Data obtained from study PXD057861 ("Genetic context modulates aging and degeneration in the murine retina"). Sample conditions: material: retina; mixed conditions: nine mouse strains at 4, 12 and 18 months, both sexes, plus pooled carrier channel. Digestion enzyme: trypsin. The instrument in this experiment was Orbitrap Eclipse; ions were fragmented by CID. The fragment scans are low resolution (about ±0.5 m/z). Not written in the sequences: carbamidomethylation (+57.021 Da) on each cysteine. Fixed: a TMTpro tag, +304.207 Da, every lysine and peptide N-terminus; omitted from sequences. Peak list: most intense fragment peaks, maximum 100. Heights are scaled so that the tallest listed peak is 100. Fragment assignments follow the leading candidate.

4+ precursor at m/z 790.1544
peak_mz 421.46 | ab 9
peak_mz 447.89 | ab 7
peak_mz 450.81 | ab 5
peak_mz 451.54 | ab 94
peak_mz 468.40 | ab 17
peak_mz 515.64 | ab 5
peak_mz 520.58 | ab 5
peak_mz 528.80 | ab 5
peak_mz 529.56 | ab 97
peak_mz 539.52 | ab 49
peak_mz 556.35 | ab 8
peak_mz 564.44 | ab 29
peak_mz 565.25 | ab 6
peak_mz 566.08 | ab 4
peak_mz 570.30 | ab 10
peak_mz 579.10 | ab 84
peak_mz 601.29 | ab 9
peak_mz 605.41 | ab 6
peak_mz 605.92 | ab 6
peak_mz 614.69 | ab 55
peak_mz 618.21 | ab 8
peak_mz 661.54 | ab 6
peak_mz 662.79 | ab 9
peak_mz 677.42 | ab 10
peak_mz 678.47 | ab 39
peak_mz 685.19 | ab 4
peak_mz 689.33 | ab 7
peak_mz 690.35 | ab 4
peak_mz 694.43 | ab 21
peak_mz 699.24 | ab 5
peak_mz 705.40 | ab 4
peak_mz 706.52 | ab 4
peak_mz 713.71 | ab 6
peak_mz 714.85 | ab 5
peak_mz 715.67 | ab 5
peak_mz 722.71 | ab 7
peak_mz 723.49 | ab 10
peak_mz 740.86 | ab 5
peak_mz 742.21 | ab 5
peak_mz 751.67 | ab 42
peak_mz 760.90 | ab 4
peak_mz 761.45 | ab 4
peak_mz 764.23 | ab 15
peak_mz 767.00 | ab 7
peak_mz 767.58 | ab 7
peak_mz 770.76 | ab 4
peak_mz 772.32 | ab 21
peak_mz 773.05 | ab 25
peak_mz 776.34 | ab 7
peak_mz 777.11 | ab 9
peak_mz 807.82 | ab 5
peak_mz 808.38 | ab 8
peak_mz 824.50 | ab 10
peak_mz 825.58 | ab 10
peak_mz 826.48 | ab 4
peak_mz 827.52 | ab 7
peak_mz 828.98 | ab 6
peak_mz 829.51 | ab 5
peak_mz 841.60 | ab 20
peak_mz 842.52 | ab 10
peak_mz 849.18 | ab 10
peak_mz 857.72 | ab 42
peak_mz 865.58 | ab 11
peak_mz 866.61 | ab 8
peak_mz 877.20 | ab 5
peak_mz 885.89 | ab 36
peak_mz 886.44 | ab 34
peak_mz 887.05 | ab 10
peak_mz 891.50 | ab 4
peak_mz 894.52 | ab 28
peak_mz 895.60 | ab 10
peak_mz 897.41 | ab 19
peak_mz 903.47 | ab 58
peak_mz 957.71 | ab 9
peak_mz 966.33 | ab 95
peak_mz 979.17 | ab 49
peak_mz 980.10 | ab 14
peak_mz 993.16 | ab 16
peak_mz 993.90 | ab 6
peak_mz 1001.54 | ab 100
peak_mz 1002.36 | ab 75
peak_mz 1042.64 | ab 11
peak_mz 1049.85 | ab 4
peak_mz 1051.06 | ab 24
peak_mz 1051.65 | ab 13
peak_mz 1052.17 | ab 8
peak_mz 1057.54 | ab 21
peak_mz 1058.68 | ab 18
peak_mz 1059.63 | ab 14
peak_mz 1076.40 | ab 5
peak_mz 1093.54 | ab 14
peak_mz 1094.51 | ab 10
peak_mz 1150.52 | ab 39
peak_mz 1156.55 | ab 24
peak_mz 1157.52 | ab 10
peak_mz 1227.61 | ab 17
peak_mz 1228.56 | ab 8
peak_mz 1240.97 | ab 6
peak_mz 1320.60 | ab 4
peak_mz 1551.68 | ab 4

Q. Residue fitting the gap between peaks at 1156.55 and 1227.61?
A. The peaks are 71.06 apart, matching alanine (A) with residue mass 71.04.

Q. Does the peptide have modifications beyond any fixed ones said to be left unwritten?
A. No.

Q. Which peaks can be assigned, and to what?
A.
m/z 451.54: y1+
m/z 564.44: y2+
m/z 678.47: y3+
m/z 841.60: y4+
m/z 421.46: y4++
m/z 601.29: y7++
m/z 828.98: y11++
m/z 857.72: y12++
m/z 885.89: y13++
m/z 966.33: y14++
m/z 1001.54: y15++
m/z 1051.06: y16++
m/z 468.40: b1+
m/z 723.49: b4+
m/z 894.52: b6+
m/z 1057.54: b7+
m/z 529.56: b7++
m/z 1156.55: b8+
m/z 1227.61: b9+
m/z 751.67: b12++
m/z 808.38: b13++
m/z 865.58: b14++
m/z 979.17: b16++
m/z 661.54: y3-NH3+
m/z 824.50: y4-NH3+
m/z 705.40: b4-H2O+
m/z 1093.54: b18-H2O++
m/z 565.25: y2+ iso1
m/z 842.52: y4+ iso1
m/z 895.60: b6+ iso1
m/z 1058.68: b7+ iso1
m/z 1157.52: b8+ iso1
m/z 1228.56: b9+ iso1

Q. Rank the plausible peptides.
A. YAPSGNYVACGGLDNICSIYNLK, 0.99

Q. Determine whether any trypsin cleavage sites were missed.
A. Missed cleavages: none.

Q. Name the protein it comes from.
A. Guanine nucleotide-binding protein subunit beta-4 (Gnb4, P29387), residues 105 to 127 (other genes whose proteins hold it: 1).

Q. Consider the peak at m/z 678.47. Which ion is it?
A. m/z 678.47 is labelled y3+, which refers to the last 3 residues (NLK), charge 1+.